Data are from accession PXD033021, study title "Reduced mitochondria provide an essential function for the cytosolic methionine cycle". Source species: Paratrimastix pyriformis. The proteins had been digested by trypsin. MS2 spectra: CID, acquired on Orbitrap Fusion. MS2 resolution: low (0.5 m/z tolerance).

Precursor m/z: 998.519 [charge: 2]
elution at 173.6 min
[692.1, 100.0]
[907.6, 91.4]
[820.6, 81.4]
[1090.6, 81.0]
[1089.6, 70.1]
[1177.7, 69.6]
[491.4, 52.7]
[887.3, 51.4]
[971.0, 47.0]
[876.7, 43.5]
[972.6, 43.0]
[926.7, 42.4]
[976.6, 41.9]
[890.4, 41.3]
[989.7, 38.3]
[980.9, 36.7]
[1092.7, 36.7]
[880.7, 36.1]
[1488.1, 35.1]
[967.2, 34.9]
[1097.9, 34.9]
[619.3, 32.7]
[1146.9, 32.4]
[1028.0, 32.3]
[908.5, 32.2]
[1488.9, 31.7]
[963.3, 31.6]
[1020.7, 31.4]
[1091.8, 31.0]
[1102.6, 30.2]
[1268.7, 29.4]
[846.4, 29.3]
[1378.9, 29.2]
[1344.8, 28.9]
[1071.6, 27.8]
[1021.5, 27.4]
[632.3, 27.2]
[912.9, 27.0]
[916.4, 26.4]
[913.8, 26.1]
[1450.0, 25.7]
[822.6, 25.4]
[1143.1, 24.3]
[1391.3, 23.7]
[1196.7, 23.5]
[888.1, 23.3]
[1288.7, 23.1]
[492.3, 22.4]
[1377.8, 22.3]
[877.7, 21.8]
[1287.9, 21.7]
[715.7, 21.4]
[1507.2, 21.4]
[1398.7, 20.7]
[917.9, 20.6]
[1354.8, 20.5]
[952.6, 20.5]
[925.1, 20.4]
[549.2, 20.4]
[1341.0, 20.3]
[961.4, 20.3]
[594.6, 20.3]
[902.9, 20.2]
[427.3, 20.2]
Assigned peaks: y2 (491.4); y2 isotope (492.3); b5 (619.3); y5 (820.6); y6 (907.6); y6 isotope (908.5); b10 (976.6); parent-H2O++ (989.7); y7 (1020.7); b11-H2O (1071.6); b11 (1089.6); b13-NH3 (1288.7); y12 (1377.8)
Proposed peptide: [Acetyl]-MNFIAGGTAALSESLDK[TMT6plex] (90%)
Cleavages seen: 5 of 16 | Protein match: U6 snRNA-associated Sm-like protein LSm1 (LSM1, A0ABQ8UL98)